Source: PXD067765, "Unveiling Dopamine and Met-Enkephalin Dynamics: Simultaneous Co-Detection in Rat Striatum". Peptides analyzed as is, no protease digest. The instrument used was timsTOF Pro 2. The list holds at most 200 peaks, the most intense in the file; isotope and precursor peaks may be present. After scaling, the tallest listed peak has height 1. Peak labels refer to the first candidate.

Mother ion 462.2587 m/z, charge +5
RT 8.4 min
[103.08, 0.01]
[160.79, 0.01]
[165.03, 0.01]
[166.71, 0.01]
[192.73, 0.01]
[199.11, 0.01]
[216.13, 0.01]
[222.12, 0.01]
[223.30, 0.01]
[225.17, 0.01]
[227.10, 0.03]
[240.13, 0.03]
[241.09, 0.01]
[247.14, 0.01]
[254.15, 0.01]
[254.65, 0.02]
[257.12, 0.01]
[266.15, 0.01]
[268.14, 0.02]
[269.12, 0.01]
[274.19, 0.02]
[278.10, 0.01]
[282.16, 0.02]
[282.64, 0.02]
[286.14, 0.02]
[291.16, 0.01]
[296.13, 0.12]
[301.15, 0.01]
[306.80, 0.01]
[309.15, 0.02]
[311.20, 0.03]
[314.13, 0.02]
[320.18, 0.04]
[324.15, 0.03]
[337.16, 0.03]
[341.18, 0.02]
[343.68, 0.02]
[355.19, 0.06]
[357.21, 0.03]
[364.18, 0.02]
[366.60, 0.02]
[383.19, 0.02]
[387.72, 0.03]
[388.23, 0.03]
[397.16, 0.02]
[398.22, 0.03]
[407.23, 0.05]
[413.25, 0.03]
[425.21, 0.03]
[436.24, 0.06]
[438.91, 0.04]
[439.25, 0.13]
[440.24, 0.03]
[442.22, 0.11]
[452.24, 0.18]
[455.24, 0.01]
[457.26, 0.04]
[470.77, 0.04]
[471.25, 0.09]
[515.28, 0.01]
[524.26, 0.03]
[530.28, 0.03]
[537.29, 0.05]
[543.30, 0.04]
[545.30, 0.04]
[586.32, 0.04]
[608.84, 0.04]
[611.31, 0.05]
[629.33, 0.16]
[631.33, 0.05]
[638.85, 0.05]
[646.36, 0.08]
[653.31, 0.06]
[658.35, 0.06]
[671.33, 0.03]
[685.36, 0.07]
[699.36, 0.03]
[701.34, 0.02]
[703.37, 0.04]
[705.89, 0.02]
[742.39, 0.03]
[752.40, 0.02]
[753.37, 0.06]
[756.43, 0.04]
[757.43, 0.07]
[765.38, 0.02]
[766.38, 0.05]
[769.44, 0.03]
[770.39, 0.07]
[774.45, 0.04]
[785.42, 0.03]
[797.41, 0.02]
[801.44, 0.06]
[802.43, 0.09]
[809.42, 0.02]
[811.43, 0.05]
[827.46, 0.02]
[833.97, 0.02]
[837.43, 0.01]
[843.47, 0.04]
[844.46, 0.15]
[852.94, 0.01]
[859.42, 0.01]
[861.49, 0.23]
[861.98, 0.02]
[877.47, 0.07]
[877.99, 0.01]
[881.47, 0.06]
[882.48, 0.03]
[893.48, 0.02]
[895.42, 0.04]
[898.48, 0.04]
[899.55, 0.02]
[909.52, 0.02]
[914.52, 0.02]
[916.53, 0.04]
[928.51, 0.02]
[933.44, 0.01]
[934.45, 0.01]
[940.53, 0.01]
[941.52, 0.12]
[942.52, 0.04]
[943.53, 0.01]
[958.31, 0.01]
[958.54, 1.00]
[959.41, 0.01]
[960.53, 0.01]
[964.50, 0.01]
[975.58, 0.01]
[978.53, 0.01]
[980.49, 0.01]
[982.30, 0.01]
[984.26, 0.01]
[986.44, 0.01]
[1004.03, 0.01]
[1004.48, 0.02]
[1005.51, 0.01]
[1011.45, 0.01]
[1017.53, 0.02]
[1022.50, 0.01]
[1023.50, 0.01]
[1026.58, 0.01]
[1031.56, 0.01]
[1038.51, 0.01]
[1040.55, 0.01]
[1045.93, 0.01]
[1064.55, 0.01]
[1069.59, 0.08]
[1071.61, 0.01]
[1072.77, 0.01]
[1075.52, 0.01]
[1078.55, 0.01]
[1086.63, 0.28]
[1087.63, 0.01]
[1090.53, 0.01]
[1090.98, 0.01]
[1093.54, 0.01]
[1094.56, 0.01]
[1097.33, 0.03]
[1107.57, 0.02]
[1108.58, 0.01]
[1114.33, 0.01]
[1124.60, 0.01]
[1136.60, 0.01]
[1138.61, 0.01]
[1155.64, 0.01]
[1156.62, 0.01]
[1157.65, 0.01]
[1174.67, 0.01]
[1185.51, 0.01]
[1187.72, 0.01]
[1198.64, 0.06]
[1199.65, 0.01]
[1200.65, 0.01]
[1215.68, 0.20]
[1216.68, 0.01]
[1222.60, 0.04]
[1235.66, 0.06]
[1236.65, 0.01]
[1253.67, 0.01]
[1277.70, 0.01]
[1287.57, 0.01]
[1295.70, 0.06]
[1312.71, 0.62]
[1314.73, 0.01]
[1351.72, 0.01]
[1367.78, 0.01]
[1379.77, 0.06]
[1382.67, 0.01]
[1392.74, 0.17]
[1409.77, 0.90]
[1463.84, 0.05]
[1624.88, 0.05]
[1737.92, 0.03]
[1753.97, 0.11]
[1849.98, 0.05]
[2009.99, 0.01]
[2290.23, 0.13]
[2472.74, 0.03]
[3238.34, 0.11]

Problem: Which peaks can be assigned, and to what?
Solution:
958.54: y8
1409.77: y12
1312.71: y11
1086.63: y9
861.49: y7
1215.68: y10
452.24: internal EKPP
1392.74: y12-NH3
629.33: y5-NH3
844.46: y7-NH3
439.25: b4-H2O
941.52: y8-NH3
1753.97: y15
442.22: internal KEPS
471.25: y8-NH3²⁺
1069.59: y9-NH3
646.36: y5
757.43: y6-NH3
770.39: b7
877.47: y15²⁺
685.36: internal PSKSER
753.37: b7-NH3
1295.70: y11-NH3
1198.64: y10-NH3
881.47: b8-NH3
537.29: b5-NH3
611.31: b11²⁺
470.77: y8-H2O²⁺
942.52: y8-NH3 isotope
843.47: y7-H2O
457.26: b4
320.18: y8³⁺
756.43: y6-H2O
898.48: b8
703.37: y18³⁺
774.45: y6
311.20: b3-NH3
413.25: y3-NH3
440.24: b4-NH3
227.10: internal EP
324.15: internal PPE
882.48: b8-NH3 isotope
387.72: y6²⁺
769.44: y13²⁺
314.13: internal EPS
1017.53: b18²⁺
752.40: b7-H2O
274.19: y2
833.97: y14²⁺
940.53: y8-H2O
216.13: internal SK
1216.68: y10 isotope
978.53: b9-NH3
1200.65: y10-NH3 2nd isotope
1199.65: y10-NH3 isotope
943.53: y8-NH3 2nd isotope
1087.63: y9 isotope

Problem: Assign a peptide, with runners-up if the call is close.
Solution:
1. KAKEPSEKPPEKPSKSERVR [99%]

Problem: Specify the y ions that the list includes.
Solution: y2, y5, y6, y7, y8, y9, y10, y11, y12, y13, y14, y15 and y18.

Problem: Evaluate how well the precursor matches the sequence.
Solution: The calculated m/z is 462.2614, so the error is -5.9 ppm.

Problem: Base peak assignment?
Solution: m/z 958.54 is due to y8, that is, the last 8 residues (PSKSERVR), charge 1+.